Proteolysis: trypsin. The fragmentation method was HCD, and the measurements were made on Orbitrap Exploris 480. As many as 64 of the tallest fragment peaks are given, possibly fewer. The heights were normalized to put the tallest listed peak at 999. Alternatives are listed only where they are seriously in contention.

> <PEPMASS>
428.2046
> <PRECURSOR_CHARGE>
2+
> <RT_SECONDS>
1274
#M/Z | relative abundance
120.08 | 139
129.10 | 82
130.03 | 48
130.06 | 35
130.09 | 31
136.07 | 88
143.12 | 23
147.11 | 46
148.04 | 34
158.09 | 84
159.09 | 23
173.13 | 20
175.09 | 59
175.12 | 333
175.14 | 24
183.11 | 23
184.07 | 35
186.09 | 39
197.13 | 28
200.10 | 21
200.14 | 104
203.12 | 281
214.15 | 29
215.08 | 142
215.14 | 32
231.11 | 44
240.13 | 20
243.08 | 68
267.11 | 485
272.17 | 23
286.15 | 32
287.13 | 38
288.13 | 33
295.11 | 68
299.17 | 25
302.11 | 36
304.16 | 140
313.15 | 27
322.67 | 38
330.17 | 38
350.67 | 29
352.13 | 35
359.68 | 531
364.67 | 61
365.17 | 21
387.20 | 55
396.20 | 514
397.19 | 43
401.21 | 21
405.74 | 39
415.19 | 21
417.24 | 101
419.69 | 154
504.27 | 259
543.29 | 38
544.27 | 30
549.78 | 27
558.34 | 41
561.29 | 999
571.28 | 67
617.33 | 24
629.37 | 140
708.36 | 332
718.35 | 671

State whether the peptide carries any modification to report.
Yes, report oxidation on M1.

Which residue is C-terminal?
R, that is, arginine.

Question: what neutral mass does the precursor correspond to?
M = (m/z − 1.00728) × 2 = 854.395 Da.

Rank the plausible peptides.
1) M(ox)FGSLER (confident, 99%)

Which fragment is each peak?
175.12 y1; 304.16 y2; 417.24 y3; 504.27 y4; 561.29 y5; 708.36 y6; 295.11 b2; 352.13 b3; 158.09 y1-NH3; 286.15 y2-H2O; 287.13 y2-NH3; 543.29 y5-H2O; 544.27 y5-NH3; 231.11 b2-CH4SO; 288.13 b3-CH4SO; 267.11 a2; 396.20 p-CH4SO^2; 419.69 p-NH3^2; 120.08 Imm-F

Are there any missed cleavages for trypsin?
Missed sites: 0.

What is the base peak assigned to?
mz=561.29; ion=y5; description=the last 5 residues (GSLER), charge 1+

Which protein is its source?
Serine/threonine-protein phosphatase 4 regulatory subunit 1 (ppfr-1, G5ECH5), residues 546 to 552.